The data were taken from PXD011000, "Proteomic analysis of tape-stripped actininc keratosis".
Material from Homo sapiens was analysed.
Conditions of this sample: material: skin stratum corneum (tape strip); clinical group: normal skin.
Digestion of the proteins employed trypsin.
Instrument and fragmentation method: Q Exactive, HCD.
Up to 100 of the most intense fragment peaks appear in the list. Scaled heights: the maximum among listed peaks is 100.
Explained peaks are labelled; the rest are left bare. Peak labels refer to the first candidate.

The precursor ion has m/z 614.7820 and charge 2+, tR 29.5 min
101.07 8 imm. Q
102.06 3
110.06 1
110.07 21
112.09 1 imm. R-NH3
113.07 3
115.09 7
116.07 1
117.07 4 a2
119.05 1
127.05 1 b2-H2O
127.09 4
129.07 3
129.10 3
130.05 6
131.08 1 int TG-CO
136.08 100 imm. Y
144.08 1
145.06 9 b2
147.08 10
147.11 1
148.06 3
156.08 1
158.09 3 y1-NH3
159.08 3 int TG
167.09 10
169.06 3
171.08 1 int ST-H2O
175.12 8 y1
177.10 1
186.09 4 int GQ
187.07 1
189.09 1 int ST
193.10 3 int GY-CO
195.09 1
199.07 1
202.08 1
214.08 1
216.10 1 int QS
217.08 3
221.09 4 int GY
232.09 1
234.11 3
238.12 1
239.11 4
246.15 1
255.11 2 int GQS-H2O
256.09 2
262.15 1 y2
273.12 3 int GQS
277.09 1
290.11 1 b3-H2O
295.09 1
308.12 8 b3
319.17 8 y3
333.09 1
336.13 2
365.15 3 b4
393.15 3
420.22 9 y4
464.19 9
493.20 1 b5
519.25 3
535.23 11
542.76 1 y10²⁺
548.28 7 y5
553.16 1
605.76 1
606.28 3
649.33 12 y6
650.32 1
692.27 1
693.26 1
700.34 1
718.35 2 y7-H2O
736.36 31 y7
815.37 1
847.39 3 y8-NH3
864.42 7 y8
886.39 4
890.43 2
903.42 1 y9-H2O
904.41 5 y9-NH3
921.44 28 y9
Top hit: SGYGQSTQTGSR - 99%
Molecular formula: C48H77N17O21
Calculated mass: 1227.5480 Da
Precursor error: +1.2 ppm
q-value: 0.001
Species: Homo sapiens
Cleavage: one end was not made by the enzyme
Order taken from the database: S1-G2